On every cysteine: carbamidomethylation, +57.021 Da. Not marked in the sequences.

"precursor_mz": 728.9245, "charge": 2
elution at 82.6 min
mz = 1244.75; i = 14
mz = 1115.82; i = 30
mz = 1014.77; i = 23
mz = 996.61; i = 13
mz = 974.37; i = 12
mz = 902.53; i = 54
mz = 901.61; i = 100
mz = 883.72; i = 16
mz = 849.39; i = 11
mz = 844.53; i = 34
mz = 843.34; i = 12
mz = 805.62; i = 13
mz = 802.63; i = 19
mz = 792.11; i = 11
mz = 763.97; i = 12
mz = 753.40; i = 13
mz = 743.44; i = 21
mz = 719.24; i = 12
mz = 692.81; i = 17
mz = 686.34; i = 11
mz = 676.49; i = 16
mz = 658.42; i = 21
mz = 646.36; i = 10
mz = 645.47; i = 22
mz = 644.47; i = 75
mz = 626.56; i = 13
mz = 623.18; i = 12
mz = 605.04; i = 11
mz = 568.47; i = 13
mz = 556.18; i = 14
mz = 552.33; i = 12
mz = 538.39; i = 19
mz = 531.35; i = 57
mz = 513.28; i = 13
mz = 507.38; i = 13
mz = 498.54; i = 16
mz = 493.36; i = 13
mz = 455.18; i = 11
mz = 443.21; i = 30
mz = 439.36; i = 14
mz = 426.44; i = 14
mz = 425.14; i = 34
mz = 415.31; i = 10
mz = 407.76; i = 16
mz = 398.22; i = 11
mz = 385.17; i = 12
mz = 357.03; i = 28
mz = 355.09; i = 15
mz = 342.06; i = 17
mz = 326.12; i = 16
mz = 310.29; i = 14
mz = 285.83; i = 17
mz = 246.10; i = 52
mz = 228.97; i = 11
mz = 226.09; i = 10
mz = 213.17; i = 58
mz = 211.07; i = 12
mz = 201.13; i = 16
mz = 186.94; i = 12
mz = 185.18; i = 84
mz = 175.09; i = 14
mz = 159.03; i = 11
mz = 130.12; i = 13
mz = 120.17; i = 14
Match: LVETLGTVLGLDAR
Confidence: very high
Other contenders: none
Modifications: none | Elemental formula: C64H113N17O21 | Backbone bonds with an ion: 10 of 13 | From protein: Putative ATPase, MoxR-like protein (TK0001_4549, A0A2N9AUZ1) | Residues: 72-85 | Precursor neutral mass: 1455.834 Da
Explained peaks:
mz = 1244.75; i = 14; ann = y12
mz = 1115.82; i = 30; ann = y11
mz = 1014.77; i = 23; ann = y10
mz = 996.61; i = 13; ann = y10-H2O
mz = 974.37; i = 12; ann = ?
mz = 902.53; i = 54; ann = y9 M+1
mz = 901.61; i = 100; ann = y9
mz = 883.72; i = 16; ann = ?
mz = 849.39; i = 11; ann = ?
mz = 844.53; i = 34; ann = y8
mz = 843.34; i = 12; ann = ?
mz = 805.62; i = 13; ann = ?
mz = 802.63; i = 19; ann = ?
mz = 792.11; i = 11; ann = ?
mz = 763.97; i = 12; ann = ?
mz = 753.40; i = 13; ann = ?
mz = 743.44; i = 21; ann = y7
mz = 719.24; i = 12; ann = ?
mz = 692.81; i = 17; ann = ?
mz = 686.34; i = 11; ann = ?
mz = 676.49; i = 16; ann = ?
mz = 658.42; i = 21; ann = ?
mz = 646.36; i = 10; ann = ?
mz = 645.47; i = 22; ann = y6 M+1
mz = 644.47; i = 75; ann = y6
mz = 626.56; i = 13; ann = ?
mz = 623.18; i = 12; ann = y12^2+
mz = 605.04; i = 11; ann = ?
mz = 568.47; i = 13; ann = ?
mz = 556.18; i = 14; ann = b5
mz = 552.33; i = 12; ann = ?
mz = 538.39; i = 19; ann = b5-H2O
mz = 531.35; i = 57; ann = y5
mz = 513.28; i = 13; ann = y5-H2O
mz = 507.38; i = 13; ann = ?
mz = 498.54; i = 16; ann = ?
mz = 493.36; i = 13; ann = ?
mz = 455.18; i = 11; ann = ?
mz = 443.21; i = 30; ann = b4
mz = 439.36; i = 14; ann = ?
mz = 426.44; i = 14; ann = ?
mz = 425.14; i = 34; ann = b4-H2O
mz = 415.31; i = 10; ann = a4
mz = 407.76; i = 16; ann = ?
mz = 398.22; i = 11; ann = ?
mz = 385.17; i = 12; ann = ?
mz = 357.03; i = 28; ann = ?
mz = 355.09; i = 15; ann = ?
mz = 342.06; i = 17; ann = b3
mz = 326.12; i = 16; ann = ?
mz = 310.29; i = 14; ann = ?
mz = 285.83; i = 17; ann = ?
mz = 246.10; i = 52; ann = y2
mz = 228.97; i = 11; ann = ?
mz = 226.09; i = 10; ann = ?
mz = 213.17; i = 58; ann = b2
mz = 211.07; i = 12; ann = ?
mz = 201.13; i = 16; ann = ?
mz = 186.94; i = 12; ann = ?
mz = 185.18; i = 84; ann = a2
mz = 175.09; i = 14; ann = y1
mz = 159.03; i = 11; ann = ?
mz = 130.12; i = 13; ann = ?
mz = 120.17; i = 14; ann = ?

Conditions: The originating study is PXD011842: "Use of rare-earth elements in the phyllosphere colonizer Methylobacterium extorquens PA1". organism=Methylorubrum extorquens PA1. Protein digestion was performed with trypsin. Peptides were fragmented with HCD and the spectra were recorded on Orbitrap Fusion. MS2 resolution: low (0.5 m/z tolerance).